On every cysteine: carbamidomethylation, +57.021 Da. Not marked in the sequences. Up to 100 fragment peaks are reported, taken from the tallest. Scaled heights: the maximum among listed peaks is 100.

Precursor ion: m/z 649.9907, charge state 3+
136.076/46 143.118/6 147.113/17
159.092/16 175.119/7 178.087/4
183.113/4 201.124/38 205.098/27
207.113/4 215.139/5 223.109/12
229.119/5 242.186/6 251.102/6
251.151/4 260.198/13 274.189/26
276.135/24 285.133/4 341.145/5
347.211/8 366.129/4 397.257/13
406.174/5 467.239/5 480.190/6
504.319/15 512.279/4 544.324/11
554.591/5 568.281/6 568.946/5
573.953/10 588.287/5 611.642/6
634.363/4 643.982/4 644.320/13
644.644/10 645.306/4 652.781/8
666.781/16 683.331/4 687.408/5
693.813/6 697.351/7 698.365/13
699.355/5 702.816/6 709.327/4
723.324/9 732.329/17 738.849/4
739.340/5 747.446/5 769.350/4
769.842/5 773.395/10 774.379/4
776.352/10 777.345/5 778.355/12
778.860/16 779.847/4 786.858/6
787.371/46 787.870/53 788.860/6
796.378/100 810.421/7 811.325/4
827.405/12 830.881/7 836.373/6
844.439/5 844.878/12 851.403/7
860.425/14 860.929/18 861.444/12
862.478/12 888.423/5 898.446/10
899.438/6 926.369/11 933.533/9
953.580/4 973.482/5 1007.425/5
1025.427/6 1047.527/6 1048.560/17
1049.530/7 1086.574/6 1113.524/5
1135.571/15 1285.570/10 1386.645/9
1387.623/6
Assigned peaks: 147.113 is y1 +K, 260.198 is y2 +I, 397.257 is y3 +H, 544.324 is y4 +F, 773.395 is y6 +ND, 926.369 is y7 +D[Cation:Ca], 1025.427 is y8 +V, 683.331 is y11²⁺ +NIL, 796.378 is y13²⁺ +PE, 860.425 is y14²⁺ +K, 573.953 is y14³⁺, 611.642 is y15³⁺ +L, 229.119 is b2 +DL, 697.351 is b6, 810.421 is b7 +I, 588.287 is b10²⁺ +LVD[Cation:Ca], 645.306 is b11²⁺ +N, 702.816 is b12²⁺ +D, 776.352 is b13²⁺ +F, 844.878 is b14²⁺ +H, 242.186 is y2-H2O, 1007.425 is y8-H2O, 738.849 is y12-H2O²⁺, 739.340 is y12-NH3²⁺, 787.371 is y13-H2O²⁺, 787.870 is y13-NH3²⁺, 851.403 is y14-H2O²⁺, 1386.645 is b12-H2O, 1387.623 is b12-NH3, 693.813 is b12-H2O²⁺, 836.373 is b14-NH3²⁺, 201.124 is a2, 643.982 is p-H2O³⁺, 644.320 is p-NH3³⁺, 251.151 is internal HI, 285.133 is internal FH, 341.145 is internal PEN, 860.929 is y14²⁺ M+1
Best match: DLKPENILVDNDFHIK plus a calcium ion in place of two protons (+37.947 Da), site not determined
Confidence: good
Neutral mass: 1946.950 Da

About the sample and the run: The sample comes from Homo sapiens. Sample conditions: strain: HEK293T; material: cells; genotype: overexpression of Flag-tagged human RIPK1; treatment: anti-Flag pull-down of Flag-RIPK1; extract: anti-Flag immunoprecipitate, in-gel tryptic digest. Proteins were proteolysed with trypsin. Precursors were fragmented using HCD; instrument: Orbitrap Fusion.